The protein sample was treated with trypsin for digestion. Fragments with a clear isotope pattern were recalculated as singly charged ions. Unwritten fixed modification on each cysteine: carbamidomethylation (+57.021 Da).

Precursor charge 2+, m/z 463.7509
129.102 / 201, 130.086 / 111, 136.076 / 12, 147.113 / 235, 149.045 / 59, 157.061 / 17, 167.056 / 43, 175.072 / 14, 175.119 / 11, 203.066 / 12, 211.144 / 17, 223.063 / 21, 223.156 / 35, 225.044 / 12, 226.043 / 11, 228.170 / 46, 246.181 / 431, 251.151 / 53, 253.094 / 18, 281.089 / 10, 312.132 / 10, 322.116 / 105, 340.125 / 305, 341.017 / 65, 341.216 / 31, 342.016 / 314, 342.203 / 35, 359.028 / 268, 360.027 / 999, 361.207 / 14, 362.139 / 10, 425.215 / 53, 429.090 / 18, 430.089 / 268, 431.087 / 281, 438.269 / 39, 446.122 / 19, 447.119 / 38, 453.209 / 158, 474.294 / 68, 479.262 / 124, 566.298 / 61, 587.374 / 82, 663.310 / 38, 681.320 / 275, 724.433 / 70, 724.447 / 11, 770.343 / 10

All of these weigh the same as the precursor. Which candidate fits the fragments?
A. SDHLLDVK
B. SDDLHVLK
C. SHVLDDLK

The peptide is SDHLLDVK (A). Number of matched b and y ions: 11 for A, 3 for B and 1 for C.

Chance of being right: 99%
What each peak is: 129.102 is y1-H2O, 130.086 is y1-NH3, 147.113 is y1, 175.072 is a2, 203.066 is b2, 228.170 is y2-H2O, 246.181 is y2, 312.132 is a3, 322.116 is b3-H2O, 340.125 is b3, 342.203 is int(LLD), 361.207 is y3, 425.215 is a4, 453.209 is b4, 474.294 is y4, 479.262 is int(DHLL), 566.298 is b5, 587.374 is y5, 663.310 is b6-H2O, 681.320 is b6, 724.433 is y6